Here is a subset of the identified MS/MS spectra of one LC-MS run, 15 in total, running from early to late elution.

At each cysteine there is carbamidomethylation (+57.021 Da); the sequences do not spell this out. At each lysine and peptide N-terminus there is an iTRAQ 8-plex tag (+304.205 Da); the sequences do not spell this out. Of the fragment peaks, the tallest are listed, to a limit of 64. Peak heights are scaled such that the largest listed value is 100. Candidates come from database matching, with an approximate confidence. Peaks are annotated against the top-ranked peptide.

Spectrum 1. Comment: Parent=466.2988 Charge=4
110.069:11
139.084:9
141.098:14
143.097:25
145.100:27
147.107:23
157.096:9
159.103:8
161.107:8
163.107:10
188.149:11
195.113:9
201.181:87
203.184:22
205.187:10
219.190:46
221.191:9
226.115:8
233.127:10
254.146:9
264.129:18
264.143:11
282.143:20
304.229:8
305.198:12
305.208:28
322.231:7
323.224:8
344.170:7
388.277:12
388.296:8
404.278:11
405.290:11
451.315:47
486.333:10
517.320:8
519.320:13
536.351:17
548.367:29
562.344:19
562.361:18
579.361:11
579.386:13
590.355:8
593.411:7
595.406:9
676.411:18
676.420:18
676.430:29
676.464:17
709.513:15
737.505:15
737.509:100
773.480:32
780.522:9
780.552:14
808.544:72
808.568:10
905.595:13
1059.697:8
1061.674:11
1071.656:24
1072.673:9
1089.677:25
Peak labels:
451.315 → y1
676.430 → y3
773.480 → y4
737.509 → b1
808.544 → b2
905.595 → b3
1089.677 → b5
562.344 → y2-NH3
1071.656 → b5-H2O
709.513 → a1
780.552 → a2
282.143 → int PPS
Peptide candidates: {"KAPPSPPQK": 0.99}
Monoisotopic mass: 1861.1553 Da; Intensity explained: 35%; Order not fixed by the main ion series: P4-S5, P7-Q8

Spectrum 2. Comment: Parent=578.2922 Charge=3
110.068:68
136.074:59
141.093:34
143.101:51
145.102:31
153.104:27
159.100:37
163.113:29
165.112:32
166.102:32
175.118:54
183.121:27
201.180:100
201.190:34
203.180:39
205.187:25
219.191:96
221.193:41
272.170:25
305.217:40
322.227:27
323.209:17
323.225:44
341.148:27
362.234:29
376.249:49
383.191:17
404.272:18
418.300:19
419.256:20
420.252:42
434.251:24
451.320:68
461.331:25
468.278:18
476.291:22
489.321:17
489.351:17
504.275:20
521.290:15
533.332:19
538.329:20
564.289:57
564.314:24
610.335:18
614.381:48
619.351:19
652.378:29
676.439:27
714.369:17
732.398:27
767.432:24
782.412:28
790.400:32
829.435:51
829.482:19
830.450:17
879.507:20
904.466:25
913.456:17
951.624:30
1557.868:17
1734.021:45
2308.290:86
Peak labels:
175.118 → y1
504.275 → y4
732.398 → y6
829.435 → y7
362.234 → b1
564.289 → b3
790.400 → b5
714.369 → y6-H2O
Peptide candidates: {"GSDPENPEVTIDR": 0.90}
Monoisotopic mass: 1731.8582 Da; Intensity explained: 13%; Order not fixed by the main ion series: S2-D3, P4-E5, E8-V9, T10-D12

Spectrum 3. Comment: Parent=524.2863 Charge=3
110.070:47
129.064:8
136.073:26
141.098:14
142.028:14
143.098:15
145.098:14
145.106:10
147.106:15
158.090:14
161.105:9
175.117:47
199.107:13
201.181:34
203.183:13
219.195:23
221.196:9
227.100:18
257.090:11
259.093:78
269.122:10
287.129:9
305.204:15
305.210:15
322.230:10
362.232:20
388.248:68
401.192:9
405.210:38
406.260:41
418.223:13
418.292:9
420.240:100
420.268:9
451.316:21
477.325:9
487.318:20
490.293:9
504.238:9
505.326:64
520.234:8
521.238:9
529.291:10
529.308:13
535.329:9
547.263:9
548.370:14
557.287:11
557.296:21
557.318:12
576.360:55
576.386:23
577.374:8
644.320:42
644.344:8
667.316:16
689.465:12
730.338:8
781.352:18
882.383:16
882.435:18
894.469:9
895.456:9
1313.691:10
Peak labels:
175.117 → y1
405.210 → y3
520.234 → y4
667.316 → y5
781.352 → y6
882.383 → y7
406.260 → b1
505.326 → b2
576.360 → b3
158.090 → y1-NH3
287.129 → y2-NH3
487.318 → b2-H2O
477.325 → a2
548.370 → a3
305.210 → whole tag
Peptide candidates: {"TVALTNFDTER": 0.99}
Monoisotopic mass: 1569.8305 Da; Intensity explained: 30%; Order not fixed by the main ion series: T9-E10

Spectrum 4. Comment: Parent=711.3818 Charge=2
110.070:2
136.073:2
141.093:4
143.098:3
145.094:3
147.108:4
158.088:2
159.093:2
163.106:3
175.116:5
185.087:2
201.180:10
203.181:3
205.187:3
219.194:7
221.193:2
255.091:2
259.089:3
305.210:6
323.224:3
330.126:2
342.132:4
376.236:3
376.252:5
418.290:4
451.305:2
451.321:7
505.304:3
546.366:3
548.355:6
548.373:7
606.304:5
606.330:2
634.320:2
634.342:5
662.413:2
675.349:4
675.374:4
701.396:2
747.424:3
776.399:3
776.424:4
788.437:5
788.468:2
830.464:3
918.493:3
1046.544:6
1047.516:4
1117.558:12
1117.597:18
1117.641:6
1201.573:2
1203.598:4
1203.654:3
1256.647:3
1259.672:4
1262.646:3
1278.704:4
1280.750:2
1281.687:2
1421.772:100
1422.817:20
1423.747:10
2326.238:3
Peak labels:
175.116 → y1
675.349 → y6
788.437 → y7
1046.544 → y9
376.252 → b1
505.304 → b2
634.342 → b3
747.424 → b4
1117.558 → b8-NH3
606.330 → a3
Peptide candidates: {"AEEIMGQAIR": 0.90}
Monoisotopic mass: 1420.7651 Da; Intensity explained: 13%; Order not fixed by the main ion series: M5-I9

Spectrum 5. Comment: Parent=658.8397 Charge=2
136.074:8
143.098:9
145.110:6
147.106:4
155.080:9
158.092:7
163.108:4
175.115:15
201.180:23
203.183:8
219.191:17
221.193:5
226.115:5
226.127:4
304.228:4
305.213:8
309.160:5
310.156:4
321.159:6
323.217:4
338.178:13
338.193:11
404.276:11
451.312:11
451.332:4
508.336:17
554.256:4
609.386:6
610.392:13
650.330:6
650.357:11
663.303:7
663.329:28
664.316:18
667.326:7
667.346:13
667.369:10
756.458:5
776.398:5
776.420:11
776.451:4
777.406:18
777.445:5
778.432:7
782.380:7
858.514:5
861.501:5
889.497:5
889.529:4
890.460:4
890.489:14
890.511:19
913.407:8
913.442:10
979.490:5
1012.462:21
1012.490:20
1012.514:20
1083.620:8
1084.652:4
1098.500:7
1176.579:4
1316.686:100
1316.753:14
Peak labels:
175.115 → y1
338.178 → y2
554.256 → y4
667.346 → y5
782.380 → y6
913.407 → y7
404.276 → b1
650.357 → b3
979.490 → b6
158.092 → y1-NH3
321.159 → y2-NH3
650.330 → precursor-NH3^2
1316.686 → precursor
136.074 → Imm-Y
305.213 → whole tag
Peptide candidates: {"VMDLSEYR": 0.99}
Monoisotopic mass: 1315.6749 Da; Intensity explained: 32%; Order not fixed by the main ion series: S5-E6
Probable co-eluting peptide: NEDLIPGATFTGK [z=3] - y2 508.336, y3 609.386, b3 663.329, y4 756.458, b5 889.497

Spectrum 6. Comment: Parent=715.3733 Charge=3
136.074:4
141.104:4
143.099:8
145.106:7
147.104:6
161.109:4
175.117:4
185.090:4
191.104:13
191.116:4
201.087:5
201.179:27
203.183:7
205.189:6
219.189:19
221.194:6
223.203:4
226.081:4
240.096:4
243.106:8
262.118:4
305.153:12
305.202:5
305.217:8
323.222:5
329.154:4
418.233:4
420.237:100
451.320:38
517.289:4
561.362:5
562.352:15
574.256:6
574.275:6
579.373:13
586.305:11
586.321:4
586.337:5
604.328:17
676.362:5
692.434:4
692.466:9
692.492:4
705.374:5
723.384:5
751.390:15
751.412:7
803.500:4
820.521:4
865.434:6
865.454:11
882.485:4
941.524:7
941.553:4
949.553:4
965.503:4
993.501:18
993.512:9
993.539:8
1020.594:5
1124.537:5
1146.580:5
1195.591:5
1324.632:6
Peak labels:
451.320 → y1
579.373 → y2
692.466 → y3
820.521 → y4
949.553 → y5
1020.594 → y6
420.237 → b1
517.289 → b2
604.328 → b3
751.390 → b4
865.434 → b5
993.501 → b6
1124.537 → b7
1195.591 → b8
1324.632 → b9
562.352 → y2-NH3
803.500 → y4-NH3
586.321 → b3-H2O
965.503 → a6
201.087 → int AE
262.118 → int FN
Peptide candidates: {"DPSFNQMAEQLQK": 0.99}
Monoisotopic mass: 2143.1193 Da; Intensity explained: 49%; Order not fixed by the main ion series: none

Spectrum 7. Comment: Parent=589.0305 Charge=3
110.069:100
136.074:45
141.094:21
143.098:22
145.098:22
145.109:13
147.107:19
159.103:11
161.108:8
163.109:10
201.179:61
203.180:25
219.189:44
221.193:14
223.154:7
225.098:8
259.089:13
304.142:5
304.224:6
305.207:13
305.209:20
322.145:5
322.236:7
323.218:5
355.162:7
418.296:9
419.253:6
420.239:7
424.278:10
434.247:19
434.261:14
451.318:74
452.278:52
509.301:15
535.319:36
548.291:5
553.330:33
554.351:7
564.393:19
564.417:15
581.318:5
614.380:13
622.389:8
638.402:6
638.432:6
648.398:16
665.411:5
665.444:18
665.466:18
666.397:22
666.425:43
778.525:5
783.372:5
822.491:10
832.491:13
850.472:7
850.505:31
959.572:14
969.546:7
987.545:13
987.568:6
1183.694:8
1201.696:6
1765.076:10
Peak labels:
451.318 → y1
564.393 → y2
665.444 → y3
778.525 → y4
452.278 → b1
553.330 → b2
666.425 → b3
850.505 → b5
987.568 → b6
1201.696 → b8
535.319 → b2-H2O
648.398 → b3-H2O
832.491 → b5-H2O
969.546 → b6-H2O
1183.694 → b8-H2O
1765.076 → precursor
225.098 → int SH
110.069 → Imm-H
Peptide candidates: {"FTLPSHLTLK": 0.99}
Monoisotopic mass: 1764.0759 Da; Intensity explained: 43%; Order not fixed by the main ion series: P4-S5

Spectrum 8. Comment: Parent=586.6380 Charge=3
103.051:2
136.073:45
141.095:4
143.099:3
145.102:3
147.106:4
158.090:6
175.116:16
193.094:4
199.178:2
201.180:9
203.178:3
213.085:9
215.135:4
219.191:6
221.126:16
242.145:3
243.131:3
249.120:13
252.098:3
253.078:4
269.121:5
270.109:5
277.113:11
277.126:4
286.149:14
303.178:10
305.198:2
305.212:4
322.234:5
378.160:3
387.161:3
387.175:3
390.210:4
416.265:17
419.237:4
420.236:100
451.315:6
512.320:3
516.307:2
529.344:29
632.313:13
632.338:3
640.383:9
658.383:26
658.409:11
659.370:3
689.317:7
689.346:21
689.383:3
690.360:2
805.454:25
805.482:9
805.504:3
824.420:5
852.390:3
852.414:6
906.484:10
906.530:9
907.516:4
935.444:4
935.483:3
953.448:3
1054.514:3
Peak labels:
175.116 → y1
303.178 → y2
416.265 → y3
529.344 → y4
658.383 → y5
805.454 → y6
420.236 → b1
632.313 → b3
689.346 → b4
852.414 → b5
953.448 → b6
158.090 → y1-NH3
286.149 → y2-NH3
512.320 → y4-NH3
640.383 → y5-H2O
935.444 → b6-H2O
213.085 → int PD
221.126 → int TF-CO
243.131 → int EL
249.120 → int TF
270.109 → int PDG
136.073 → Imm-Y
305.212 → whole tag
Peptide candidates: {"DPDGYTFELIQR": 0.99}
Monoisotopic mass: 1756.8939 Da; Intensity explained: 69%; Order not fixed by the main ion series: P2-D3

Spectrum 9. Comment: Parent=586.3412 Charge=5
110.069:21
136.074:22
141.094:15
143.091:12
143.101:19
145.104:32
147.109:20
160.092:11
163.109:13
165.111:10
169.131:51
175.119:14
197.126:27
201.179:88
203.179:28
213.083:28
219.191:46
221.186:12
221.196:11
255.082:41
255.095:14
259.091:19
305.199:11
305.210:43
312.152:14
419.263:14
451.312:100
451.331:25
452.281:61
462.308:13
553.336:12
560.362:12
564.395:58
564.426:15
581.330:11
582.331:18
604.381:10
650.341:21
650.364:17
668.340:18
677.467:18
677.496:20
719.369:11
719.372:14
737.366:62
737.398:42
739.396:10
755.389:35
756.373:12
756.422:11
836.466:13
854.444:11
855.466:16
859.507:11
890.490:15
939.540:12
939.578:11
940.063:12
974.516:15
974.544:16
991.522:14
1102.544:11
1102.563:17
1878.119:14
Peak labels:
451.312 → y1
564.395 → y2
677.496 → y3
1878.119 → y11
939.578 → y11^2
452.281 → b1
581.330 → b2
755.389 → b4
854.444 → b5
650.341 → b3-H2O
737.366 → b4-H2O
553.336 → a2
974.516 → int PDVKDD
Peptide candidates: {"FESSVPVPDVKDDQVLIK": 0.90}
Monoisotopic mass: 2926.6784 Da; Intensity explained: 30%; Order not fixed by the main ion series: P6-V7, P8-V15

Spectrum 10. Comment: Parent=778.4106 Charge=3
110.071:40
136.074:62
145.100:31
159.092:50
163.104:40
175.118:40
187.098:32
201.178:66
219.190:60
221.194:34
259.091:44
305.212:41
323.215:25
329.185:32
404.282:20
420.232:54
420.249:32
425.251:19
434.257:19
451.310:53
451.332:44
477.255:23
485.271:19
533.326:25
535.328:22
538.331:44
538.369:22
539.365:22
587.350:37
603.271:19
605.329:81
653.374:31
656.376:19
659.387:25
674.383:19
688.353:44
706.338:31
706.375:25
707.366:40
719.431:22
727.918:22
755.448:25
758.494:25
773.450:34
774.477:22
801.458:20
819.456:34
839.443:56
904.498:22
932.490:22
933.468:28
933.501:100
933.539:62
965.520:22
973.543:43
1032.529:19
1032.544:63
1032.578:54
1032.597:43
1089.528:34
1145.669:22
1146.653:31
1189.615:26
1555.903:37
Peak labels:
175.118 → y1
659.387 → y7
973.543 → y10
587.350 → b4
674.383 → b5
773.450 → b6
904.498 → b7
1032.544 → b8
706.375 → y15-H2O^2
656.376 → b5-H2O
755.448 → b6-H2O
305.212 → whole tag
Peptide candidates: {"GGPASVMQSAAVTNVSAGLVGR": 0.90}
Monoisotopic mass: 2332.2476 Da; Intensity explained: 17%; Order not fixed by the main ion series: G1-A4, S9-V12, T13-V15, S16-G21

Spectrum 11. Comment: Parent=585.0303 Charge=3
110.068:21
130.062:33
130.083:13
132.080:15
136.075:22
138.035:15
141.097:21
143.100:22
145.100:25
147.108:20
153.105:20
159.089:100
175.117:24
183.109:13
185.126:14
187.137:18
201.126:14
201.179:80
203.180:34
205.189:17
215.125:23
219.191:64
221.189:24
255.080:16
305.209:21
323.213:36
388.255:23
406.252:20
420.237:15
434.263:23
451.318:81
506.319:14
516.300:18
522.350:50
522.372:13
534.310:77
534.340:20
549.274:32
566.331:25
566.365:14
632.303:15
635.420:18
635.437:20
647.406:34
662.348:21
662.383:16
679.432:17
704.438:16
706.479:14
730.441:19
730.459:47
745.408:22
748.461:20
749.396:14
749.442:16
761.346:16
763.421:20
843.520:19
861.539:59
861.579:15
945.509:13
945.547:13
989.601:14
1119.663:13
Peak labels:
451.318 → y1
522.350 → y2
635.437 → y3
706.479 → y4
534.310 → b2
647.406 → b3
748.461 → b4
861.539 → b5
516.300 → b2-H2O
730.441 → b4-H2O
843.520 → b5-H2O
506.319 → a2
159.089 → Imm-W
Peptide candidates: {"TQITLWAIAK": 0.99}
Monoisotopic mass: 1752.0759 Da; Intensity explained: 32%; Order not fixed by the main ion series: T1-Q2

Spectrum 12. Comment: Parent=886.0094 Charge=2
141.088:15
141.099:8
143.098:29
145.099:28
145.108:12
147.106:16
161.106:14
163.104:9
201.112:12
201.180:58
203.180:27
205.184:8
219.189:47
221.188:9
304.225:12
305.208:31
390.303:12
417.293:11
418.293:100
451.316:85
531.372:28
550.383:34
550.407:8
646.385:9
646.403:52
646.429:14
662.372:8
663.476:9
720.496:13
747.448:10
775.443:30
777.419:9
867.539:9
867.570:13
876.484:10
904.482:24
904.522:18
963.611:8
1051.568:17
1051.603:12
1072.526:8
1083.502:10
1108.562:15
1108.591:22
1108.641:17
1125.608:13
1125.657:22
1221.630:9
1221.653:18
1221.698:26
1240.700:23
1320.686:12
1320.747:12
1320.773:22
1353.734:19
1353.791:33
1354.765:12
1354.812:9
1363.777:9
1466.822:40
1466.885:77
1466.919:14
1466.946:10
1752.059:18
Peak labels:
451.316 → y1
550.383 → y2
663.476 → y3
720.496 → y4
867.570 → y5
1125.657 → y7
1353.734 → y9
418.293 → b1
531.372 → b2
646.403 → b3
775.443 → b4
904.482 → b5
1051.568 → b6
1108.591 → b7
1221.653 → b8
1320.747 → b9
646.429 → y3-NH3
1108.641 → y7-NH3
390.303 → a1
747.448 → a4
Peptide candidates: {"ILDEEFGIVK": 0.99}
Monoisotopic mass: 1770.0389 Da; Intensity explained: 41%; Order not fixed by the main ion series: none

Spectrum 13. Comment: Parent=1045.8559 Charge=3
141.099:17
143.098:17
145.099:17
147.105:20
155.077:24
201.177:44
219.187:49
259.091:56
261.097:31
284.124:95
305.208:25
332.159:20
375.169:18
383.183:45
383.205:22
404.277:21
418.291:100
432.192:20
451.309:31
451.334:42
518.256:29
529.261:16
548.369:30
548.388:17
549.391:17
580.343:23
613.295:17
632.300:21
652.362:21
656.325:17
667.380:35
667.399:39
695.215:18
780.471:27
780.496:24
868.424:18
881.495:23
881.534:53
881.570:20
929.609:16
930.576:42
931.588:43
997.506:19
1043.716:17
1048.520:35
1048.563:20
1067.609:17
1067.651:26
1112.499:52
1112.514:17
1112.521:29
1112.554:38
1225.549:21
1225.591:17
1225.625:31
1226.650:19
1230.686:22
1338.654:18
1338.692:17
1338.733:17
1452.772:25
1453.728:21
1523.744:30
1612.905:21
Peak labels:
667.399 → y3
780.471 → y4
881.534 → y5
1067.609 → y7
1230.686 → y8
1612.905 → y12
418.291 → b1
652.362 → b3
868.424 → b5
1112.514 → b7
1225.591 → b8
1338.692 → b9
1523.744 → b11
284.124 → int PGE
Peptide candidates: {"ISM[Oxidation]SEEDLLNAPGEVYSVTLSEK": 0.99}
Monoisotopic mass: 3134.6154 Da; Intensity explained: 27%; Order not fixed by the main ion series: S2-M3, S4-E5, E6-D7, N10-A11, P12-V15, S17-V18, S21-K23

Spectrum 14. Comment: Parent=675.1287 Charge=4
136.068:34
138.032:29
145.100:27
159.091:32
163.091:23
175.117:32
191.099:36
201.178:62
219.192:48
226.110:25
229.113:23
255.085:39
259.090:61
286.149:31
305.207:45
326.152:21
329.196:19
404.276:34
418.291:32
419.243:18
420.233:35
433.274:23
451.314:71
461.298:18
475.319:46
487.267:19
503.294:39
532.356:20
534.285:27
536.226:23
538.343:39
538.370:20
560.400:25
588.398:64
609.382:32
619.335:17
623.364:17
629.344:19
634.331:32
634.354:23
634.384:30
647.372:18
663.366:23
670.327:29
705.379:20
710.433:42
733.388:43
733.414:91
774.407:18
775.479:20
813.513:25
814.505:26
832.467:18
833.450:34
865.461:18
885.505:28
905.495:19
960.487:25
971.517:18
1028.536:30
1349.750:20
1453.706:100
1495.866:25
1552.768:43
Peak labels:
451.314 → y1
538.343 → y2
609.382 → y3
710.433 → y4
971.517 → y16^2
418.291 → b1
475.319 → b2
588.398 → b3
813.513 → b6
560.400 → a3
Peptide candidates: {"LGIPAGIENLFAVSDSVTASK": 0.90}
Monoisotopic mass: 2696.5210 Da; Intensity explained: 19%; Order not fixed by the main ion series: P4-A5, I7-V17

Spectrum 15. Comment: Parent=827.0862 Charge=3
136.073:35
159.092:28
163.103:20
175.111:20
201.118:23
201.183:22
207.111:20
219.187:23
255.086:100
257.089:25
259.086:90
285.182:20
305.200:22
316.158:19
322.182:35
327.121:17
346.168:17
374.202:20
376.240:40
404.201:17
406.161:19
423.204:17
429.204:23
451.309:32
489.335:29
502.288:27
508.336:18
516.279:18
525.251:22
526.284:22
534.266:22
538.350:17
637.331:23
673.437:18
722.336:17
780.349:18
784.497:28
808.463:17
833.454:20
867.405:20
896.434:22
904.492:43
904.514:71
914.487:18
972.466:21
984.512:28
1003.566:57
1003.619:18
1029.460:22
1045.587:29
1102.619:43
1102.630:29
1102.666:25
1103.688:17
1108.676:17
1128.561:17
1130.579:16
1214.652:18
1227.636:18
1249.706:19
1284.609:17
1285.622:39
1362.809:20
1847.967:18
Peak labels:
489.335 → b2
833.454 → b5
904.514 → b6
1003.566 → b7
1102.630 → b8
1249.706 → b9
1362.809 → b10
722.336 → y7-NH3
136.073 → Imm-Y
Peptide candidates: {"AISEQAVVFLQSYANSISFT": 0.90}
Monoisotopic mass: 2478.2949 Da; Intensity explained: 18%; Order not fixed by the main ion series: A1-I2, S3-Q5, Q11-T20

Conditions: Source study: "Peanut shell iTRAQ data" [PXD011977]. Biological source: Arachis hypogaea. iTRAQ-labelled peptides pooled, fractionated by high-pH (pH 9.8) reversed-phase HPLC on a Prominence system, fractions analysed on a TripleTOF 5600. Conditions of this sample: run type: fraction series; material: shell; extract: high-pH reversed-phase peptide fraction; itraq channels: mixed treatment conditions. Digest: trypsin. The instrument in this experiment was TripleTOF 5600.